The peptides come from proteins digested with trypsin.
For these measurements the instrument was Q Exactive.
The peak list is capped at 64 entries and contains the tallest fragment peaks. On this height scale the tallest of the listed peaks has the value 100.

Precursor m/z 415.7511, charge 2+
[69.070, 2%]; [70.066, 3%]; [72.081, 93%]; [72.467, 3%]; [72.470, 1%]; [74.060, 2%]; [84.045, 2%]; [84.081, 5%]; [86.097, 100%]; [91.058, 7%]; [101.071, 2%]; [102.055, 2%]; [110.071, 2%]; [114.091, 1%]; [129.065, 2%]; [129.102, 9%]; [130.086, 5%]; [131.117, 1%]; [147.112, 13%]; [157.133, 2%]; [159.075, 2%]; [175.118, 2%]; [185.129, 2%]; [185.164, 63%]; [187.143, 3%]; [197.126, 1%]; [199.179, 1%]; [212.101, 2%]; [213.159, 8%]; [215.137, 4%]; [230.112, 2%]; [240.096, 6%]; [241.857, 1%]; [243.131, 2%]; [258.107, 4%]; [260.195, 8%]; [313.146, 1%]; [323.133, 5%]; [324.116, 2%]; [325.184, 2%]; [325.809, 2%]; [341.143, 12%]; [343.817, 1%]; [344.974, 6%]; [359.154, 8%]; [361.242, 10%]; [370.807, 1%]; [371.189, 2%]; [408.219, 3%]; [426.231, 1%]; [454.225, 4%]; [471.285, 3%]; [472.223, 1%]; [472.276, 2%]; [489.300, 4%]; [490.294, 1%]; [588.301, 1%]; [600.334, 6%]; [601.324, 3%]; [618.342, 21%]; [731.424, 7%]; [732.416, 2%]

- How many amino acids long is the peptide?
  It contains 7 residues.

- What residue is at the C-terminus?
  That is lysine (K).

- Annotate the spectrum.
  72.081 imm. V
74.060 imm. T
84.045 imm. E-H2O
84.081 imm. K-NH3
86.097 imm. L/I
101.071 imm. Q
102.055 imm. E
129.102 y1-H2O
130.086 y1-NH3
147.112 y1
185.164 a2
187.143 internal-TI-CO
197.126 internal-TI-H2O
212.101 internal-QT-H2O
213.159 b2
215.137 internal-TI
230.112 internal-QT
240.096 internal-EQ-H2O
243.131 internal-IE
258.107 internal-EQ
260.195 y2
341.143 internal-EQT-H2O
359.154 internal-EQT
361.242 y3
371.189 internal-IEQ
471.285 y4-H2O
472.276 y4-NH3
489.300 y4
600.334 y5-H2O
618.342 y5
731.424 y6

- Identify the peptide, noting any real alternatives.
  * VIEQTIK (confident, 99%)

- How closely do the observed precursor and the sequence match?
  Against the calculated m/z of 415.7527, the error is -3.9 ppm.

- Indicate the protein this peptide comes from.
  Acetyl-coenzyme A carboxylase carboxyl transferase subunit beta (accD, A0A0K2GA92), residues 233 to 239.